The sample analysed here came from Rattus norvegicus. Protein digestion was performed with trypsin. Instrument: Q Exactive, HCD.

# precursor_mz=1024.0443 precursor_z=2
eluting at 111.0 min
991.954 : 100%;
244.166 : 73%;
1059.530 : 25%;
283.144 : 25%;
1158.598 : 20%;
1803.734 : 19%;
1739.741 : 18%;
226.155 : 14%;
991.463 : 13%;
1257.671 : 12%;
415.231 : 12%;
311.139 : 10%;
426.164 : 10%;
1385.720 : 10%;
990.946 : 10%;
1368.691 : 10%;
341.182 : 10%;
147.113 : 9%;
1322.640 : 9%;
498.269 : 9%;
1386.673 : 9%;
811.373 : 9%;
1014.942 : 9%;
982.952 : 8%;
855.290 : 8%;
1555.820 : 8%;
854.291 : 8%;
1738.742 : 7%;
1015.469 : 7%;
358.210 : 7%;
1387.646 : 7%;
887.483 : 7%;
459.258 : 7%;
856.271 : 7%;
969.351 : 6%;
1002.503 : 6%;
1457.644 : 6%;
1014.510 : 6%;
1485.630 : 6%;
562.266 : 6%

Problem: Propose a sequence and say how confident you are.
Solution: {"FTATAGIQVVGDDLTVTNPK": "99%"}

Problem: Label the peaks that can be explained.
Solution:
147.113: y1
244.166: y2
358.210: y3
459.258: y4
887.483: y8
1002.503: y9
1059.530: y10
1158.598: y11
1257.671: y12
1385.720: y13
1555.820: y15
226.155: y2-H2O
341.182: y3-NH3
1368.691: y13-NH3

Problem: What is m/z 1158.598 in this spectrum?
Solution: The m/z 1158.598 peak is y11, meaning the last 11 residues (VGDDLTVTNPK), charge 1+.

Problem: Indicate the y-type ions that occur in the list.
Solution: y1, y2, y3, y4, y8, y9, y10, y11, y12, y13 and y15.

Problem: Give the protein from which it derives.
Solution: Alpha-enolase (Eno1, P04764), residues 307 to 326; it is shared, with other genes numbering 2.